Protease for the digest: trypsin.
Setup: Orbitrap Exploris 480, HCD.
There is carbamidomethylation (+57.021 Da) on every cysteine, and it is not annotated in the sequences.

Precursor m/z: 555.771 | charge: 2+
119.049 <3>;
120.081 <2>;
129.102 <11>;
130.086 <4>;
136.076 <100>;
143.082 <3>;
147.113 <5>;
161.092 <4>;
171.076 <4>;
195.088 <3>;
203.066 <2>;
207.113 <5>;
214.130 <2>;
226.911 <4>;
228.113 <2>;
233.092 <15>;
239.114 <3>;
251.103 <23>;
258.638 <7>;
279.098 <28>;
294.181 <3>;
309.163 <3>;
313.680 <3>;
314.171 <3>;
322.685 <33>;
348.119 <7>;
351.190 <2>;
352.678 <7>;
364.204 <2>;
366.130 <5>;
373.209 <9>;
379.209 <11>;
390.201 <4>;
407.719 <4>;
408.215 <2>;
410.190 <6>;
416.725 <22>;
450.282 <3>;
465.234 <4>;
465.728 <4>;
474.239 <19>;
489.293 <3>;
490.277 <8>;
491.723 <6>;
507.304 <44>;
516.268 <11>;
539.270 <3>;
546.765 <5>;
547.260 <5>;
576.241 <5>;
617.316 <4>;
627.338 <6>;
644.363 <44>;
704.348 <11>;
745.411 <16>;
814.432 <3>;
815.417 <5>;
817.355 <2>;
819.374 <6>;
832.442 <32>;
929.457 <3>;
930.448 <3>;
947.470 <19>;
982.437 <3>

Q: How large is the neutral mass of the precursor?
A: Applying (m/z − 1.00728) × 2 yields 1109.527 Da.

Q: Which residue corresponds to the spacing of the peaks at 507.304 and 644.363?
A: gap=137.059; residue=histidine (H); residue mass=137.059

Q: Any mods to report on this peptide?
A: None.

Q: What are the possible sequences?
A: YDSTHGRFK
Confidence in the match: secure, 99%

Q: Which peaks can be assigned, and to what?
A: immonium F = 120.081; y1-H2O = 129.102; y1-NH3 = 130.086; immonium Y = 136.076; y1 = 147.113; internal HG = 195.088; internal DS = 203.066; internal GR = 214.130; internal TH = 239.114; a2 = 251.103; b2 = 279.098; y2 = 294.181; y5-NH3^2+ = 314.171; y5^2+ = 322.685; b3-H2O = 348.119; internal HGR = 351.190; y6-H2O^2+ = 364.204; b3 = 366.130; y6^2+ = 373.209; y7-H2O^2+ = 407.719; y7-NH3^2+ = 408.215; y7^2+ = 416.725; y3 = 450.282; y8-H2O^2+ = 465.234; y8-NH3^2+ = 465.728; y8^2+ = 474.239; y4-H2O = 489.293; y4-NH3 = 490.277; y4 = 507.304; precursor-H2O^2+ = 546.765; precursor-NH3^2+ = 547.260; y5-NH3 = 627.338; y5 = 644.363; y6 = 745.411; y7-H2O = 814.432; y7-NH3 = 815.417; b7 = 817.355; y7 = 832.442; y8-H2O = 929.457; y8-NH3 = 930.448; y8 = 947.470

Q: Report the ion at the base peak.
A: mz=136.076; ion=immonium Y; description=the immonium ion of tyrosine

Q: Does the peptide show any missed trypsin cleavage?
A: Total missed: 1 (after R7).